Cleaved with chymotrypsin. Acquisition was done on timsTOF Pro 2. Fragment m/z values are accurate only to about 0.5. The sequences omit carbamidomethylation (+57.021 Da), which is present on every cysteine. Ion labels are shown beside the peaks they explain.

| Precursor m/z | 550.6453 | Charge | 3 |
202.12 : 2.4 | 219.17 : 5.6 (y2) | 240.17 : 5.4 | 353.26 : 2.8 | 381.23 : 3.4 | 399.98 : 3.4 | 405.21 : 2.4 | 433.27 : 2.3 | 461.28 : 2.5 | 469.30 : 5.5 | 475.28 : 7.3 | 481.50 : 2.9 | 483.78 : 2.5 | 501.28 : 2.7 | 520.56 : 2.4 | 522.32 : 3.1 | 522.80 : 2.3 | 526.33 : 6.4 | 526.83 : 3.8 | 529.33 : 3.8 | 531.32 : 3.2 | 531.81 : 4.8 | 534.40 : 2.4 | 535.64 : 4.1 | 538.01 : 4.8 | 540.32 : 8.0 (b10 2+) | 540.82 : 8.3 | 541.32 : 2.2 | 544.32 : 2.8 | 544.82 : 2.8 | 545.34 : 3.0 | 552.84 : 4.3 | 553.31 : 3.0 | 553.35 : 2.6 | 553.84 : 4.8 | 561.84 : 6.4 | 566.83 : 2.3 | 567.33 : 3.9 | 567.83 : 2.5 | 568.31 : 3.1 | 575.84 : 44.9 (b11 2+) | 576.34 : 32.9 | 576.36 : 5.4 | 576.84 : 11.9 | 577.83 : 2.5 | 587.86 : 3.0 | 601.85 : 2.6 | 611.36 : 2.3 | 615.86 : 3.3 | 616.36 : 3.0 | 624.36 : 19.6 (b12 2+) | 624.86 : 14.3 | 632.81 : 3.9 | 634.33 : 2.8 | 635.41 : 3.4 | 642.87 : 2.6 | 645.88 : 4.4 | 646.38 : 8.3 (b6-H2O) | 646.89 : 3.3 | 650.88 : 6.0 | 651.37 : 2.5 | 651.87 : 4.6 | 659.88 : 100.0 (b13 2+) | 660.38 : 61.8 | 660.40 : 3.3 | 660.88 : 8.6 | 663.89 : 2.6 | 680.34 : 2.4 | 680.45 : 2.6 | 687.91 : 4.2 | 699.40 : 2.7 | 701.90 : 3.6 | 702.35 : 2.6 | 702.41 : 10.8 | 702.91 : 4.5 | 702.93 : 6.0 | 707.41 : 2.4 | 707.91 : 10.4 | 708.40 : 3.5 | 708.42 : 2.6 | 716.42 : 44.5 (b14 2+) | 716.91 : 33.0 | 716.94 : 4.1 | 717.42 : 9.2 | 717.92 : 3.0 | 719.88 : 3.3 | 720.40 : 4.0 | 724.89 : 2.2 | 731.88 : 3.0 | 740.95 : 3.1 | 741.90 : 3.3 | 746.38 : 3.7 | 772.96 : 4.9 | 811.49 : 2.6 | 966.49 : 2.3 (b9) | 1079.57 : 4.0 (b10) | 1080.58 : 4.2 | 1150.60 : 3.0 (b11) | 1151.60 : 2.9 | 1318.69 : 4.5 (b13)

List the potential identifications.
  KAVDHINSTIAPALIS [confident, 99%]

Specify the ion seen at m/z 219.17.
Peak at m/z 219.17, assigned y2: the last 2 residues (IS), charge 1+.

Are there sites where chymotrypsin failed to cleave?
Cleavage was missed after L14, for a total of 1.

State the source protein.
Gamma-enolase (ENO2, P09104), residues 64 to 79.

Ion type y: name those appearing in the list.
y2.